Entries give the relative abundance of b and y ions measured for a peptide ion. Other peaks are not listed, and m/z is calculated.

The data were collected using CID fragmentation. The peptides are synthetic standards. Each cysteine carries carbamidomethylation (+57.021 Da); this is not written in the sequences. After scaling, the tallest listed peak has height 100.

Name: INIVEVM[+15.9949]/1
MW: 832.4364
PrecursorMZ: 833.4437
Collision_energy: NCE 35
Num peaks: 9
265.1216 6 y2
341.2183 8 b3
394.1642 11 y3
440.2867 11 b4
493.2327 16 y4
569.3293 58 b5
606.3167 10 y5
668.3978 100 b6
720.3597 4 y6

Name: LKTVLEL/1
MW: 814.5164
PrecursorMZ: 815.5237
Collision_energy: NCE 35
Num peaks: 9
242.1863 3 b2
343.2340 3 b3
374.2286 3 y3
442.3024 16 b4
473.2970 2 y4
555.3865 38 b5
574.3447 6 y5
684.4291 100 b6
702.4396 24 y6

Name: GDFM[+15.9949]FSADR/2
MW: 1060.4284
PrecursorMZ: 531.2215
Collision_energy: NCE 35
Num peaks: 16
175.1190 4 y1
290.1459 10 y2
320.1241 11 b3
361.1830 22 y3
371.6631 5 y6^2
445.1973 100 y7^2
448.2150 60 y4
467.1595 40 b4
502.7108 3 y8^2
595.2834 87 y5
614.2279 36 b5
701.2599 13 b6
742.3188 29 y6
772.2971 7 b7
887.3240 6 b8
889.3873 4 y7

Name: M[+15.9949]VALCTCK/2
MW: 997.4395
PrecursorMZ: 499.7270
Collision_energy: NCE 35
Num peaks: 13
247.1111 22 b2
307.1435 4 y2
318.1482 32 b3
376.6751 1 y6^2
408.1911 13 y3
431.2323 11 b4
568.2218 27 y4
591.2629 5 b5
681.3058 44 y5
692.3106 2 b6
752.3430 100 y6
851.4114 3 y7
852.3412 4 b7

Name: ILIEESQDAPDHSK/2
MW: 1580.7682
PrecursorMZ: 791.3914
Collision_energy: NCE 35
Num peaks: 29
227.1754 4 b2
234.1448 7 y2
340.2595 9 b3
371.2037 19 y3
469.3021 12 b4
486.2307 7 y4
557.2440 4 y10^2
583.2834 100 y5
598.3447 9 b5
621.7653 21 y11^2
654.3206 82 y6
674.8226 2 b12^2
678.3073 98 y12^2
685.3767 6 b6
718.3386 2 b13^2
734.8494 24 y13^2
769.3475 41 y7
813.4352 6 b7
897.4061 12 y8
928.4622 46 b8
984.4381 51 y9
999.4993 29 b9
1096.5521 9 b10
1113.4807 38 y10
1211.5790 3 b11
1242.5233 34 y11
1348.6379 19 b12
1355.6074 19 y12
1435.6699 8 b13

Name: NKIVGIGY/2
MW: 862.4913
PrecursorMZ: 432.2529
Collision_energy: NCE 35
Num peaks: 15
182.0812 30 y1
228.1525 2 b4^2
239.1026 61 y2
243.1452 11 b2
341.7159 7 b7^2
352.1867 4 y3
356.2292 13 b3
375.2314 2 y7^2
409.2082 69 y4
455.2976 78 b4
508.2766 100 y5
512.3191 4 b5
621.3607 26 y6
625.4032 69 b6
682.4246 26 b7

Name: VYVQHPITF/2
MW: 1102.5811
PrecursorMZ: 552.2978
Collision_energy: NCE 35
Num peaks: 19
166.0863 9 y1
263.1390 44 b2
267.1339 32 y2
362.2074 12 b3
362.6925 3 b6^2
419.2345 3 b7^2
421.2320 6 y7^2
469.7584 43 b8^2
477.2708 29 y4
490.2660 7 b4
502.7636 10 y8^2
614.3297 18 y5
627.3250 28 b5
724.3777 8 b6
742.3882 23 y6
837.4617 54 b7
841.4567 100 y7
938.5094 35 b8
1004.5200 8 y8

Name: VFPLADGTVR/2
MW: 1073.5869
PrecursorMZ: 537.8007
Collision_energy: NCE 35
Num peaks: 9
247.1441 6 b2
414.7323 100 y8^2
432.2565 2 y4
457.2809 1 b4
488.2665 2 y9^2
528.3181 10 b5
547.2834 2 y5
618.3206 3 y6
828.4574 19 y8

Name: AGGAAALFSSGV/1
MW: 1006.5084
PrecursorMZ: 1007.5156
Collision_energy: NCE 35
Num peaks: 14
328.1616 4 b5
349.1718 2 y4
399.1987 10 b6
496.2402 6 y5
512.2827 42 b7
609.3243 23 y6
659.3511 100 b8
680.3614 13 y7
746.3832 42 b9
751.3985 11 y8
822.4356 3 y9
833.4152 46 b10
879.4570 10 y10
890.4366 50 b11

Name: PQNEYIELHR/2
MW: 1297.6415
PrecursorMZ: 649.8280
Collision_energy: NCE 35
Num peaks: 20
226.1186 16 b2
312.1779 12 y2
340.1616 9 b3
415.7296 1 y6^2
425.2619 20 y3
469.2041 15 b4
537.2723 7 y8^2
554.3045 28 y4
562.7722 2 b9^2
601.3016 10 y9^2
632.2675 100 b5
667.3886 25 y5
745.3515 11 b6
830.4519 37 y6
874.3941 7 b7
959.4945 14 y7
987.4782 7 b8
1073.5375 59 y8
1124.5371 10 b9
1201.5961 2 y9

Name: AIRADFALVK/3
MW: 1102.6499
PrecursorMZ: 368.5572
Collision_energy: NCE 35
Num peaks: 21
147.1128 6 y1
180.1363 6 y3^2
185.1284 12 b2
215.6548 9 y4^2
246.1812 18 y2
264.1505 12 b5^2
289.1891 14 y5^2
337.6847 19 b6^2
341.2296 5 b3
359.2653 100 y3
412.2667 3 b4
429.7452 3 b8^2
430.3024 43 y4
460.2716 66 y8^2
479.2794 2 b9^2
516.8137 24 y9^2
527.2936 16 b5
577.3708 10 y5
674.3621 14 b6
745.3992 8 b7
858.4832 2 b8